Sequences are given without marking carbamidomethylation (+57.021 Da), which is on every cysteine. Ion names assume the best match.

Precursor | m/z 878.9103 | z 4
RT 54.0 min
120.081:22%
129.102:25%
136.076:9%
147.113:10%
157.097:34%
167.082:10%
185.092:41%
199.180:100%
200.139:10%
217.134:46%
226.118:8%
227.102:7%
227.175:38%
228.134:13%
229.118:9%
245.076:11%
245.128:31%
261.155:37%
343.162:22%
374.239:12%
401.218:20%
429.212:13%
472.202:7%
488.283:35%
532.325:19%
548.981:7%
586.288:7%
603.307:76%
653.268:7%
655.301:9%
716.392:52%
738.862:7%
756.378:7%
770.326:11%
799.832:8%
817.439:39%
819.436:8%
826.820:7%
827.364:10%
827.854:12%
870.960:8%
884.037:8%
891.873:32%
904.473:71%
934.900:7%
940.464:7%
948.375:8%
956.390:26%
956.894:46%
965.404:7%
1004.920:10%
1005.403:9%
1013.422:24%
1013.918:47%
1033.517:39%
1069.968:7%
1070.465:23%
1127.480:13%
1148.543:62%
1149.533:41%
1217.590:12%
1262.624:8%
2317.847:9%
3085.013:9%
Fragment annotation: y1 +K 147.113, y2 +N 261.155, y3 +L 374.239, y4 +N 488.283, y5 +D 603.307, y6 +I 716.392, y7 +T 817.439, y8 +S 904.473, y9 +E 1033.517, y10 +D 1148.543, b2 +LI 227.175, y1-18 129.102, y5-17 586.288, a2 199.180, int. PS-28 157.097, int. PS-18 167.082, int. PS 185.092, int. NL-28 200.139, int. PF-28 217.134, int. PE 227.102, int. NL 228.134, int. EV 229.118, int. DE 245.076, int. PF 245.128, int. NLD 343.162, int. PSPF 429.212, int. ENLD 472.202, immonium F 120.081
Assignment: LIPSPFPEVWHTMDDNEENLDESTIDNLNK
Confidence: fairly high, 90%
Also possible: n/a
Modifications: none
Elemental formula: C153H230N38O55S
Calculated mass: 3511.6089 Da
Explained intensity: 63%
Bond coverage: 11 of 29
From protein: Glutaminyl-peptide cyclotransferase (QPCT, Q16769)
Location: 320-349
Neutral mass: 3511.612 Da
Order taken from the database: P3-L20

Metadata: Origin (species): Homo sapiens. Tandem mass spectra were obtained by HCD.